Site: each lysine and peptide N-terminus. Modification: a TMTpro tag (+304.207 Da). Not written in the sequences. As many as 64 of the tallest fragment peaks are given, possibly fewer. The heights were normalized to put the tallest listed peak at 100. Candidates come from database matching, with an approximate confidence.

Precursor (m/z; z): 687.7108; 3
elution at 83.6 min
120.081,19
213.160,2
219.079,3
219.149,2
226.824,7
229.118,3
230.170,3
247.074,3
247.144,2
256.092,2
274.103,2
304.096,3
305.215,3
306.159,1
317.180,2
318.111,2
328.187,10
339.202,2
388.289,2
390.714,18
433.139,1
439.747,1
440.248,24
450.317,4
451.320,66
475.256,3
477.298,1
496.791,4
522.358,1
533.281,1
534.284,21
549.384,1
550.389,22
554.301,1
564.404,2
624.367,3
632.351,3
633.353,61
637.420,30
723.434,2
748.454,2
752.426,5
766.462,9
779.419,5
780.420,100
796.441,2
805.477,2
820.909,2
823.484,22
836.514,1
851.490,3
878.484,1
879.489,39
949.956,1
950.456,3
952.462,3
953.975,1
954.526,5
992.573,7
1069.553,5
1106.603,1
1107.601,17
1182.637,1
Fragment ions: 451.320 (y1 +K) | 550.389 (y2 +V) | 637.420 (y3 +S) | 766.462 (y4 +E) | 823.484 (y5 +G) | 954.526 (y6 +M) | 1069.553 (y7 +D) | 1182.637 (y8 +L) | 534.284 (b3 +GGD) | 633.353 (b4 +V) | 780.420 (b5 +F) | 879.489 (b6 +V) | 992.573 (b7 +L) | 1107.601 (b8 +D) | 748.454 (y4-H2O) | 805.477 (y5-H2O) | 632.351 (y9-H2O 2+) | 752.426 (a5) | 851.490 (a6) | 213.160 (int VL) | 219.079 (int DM-CO) | 219.149 (int VF-CO) | 229.118 (int LD) | 247.074 (int DM) | 247.144 (int VF) | 256.092 (int GES-H2O) | 274.103 (int GES) | 304.096 (int DMG) | 318.111 (int MGE) | 328.187 (int VLD) | 433.139 (int DMGE) | 475.256 (int FVLD) | 120.081 (imm. F) | 305.215 (intact tag)
Best match: GGDVFVLDMGESVK [very high]
Mods: only the fixed ones
Formula: C79[13C]14H151N17[15N]4O28S
Calculated mass: 2060.1109 Da
Precursor error: -0.2 ppm
Share of listed intensity explained: 82%
Protein: Nucleotide sugar epimerase/dehydratase (wbpM, Q6MMD5)
Position in protein: 510-523
Measured neutral mass: 2060.111 Da

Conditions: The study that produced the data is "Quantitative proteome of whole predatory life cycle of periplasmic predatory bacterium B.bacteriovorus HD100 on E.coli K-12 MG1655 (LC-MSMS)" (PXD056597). The sample is from Bdellovibrio bacteriovorus HD100. Sample conditions: strain: HD100 and K-12 MG1655; material: cell pellet; genotype: wild type; medium: Ca/HEPES buffer. Enzymatic digestion was performed using trypsin. These spectra were measured on Orbitrap Fusion Lumos.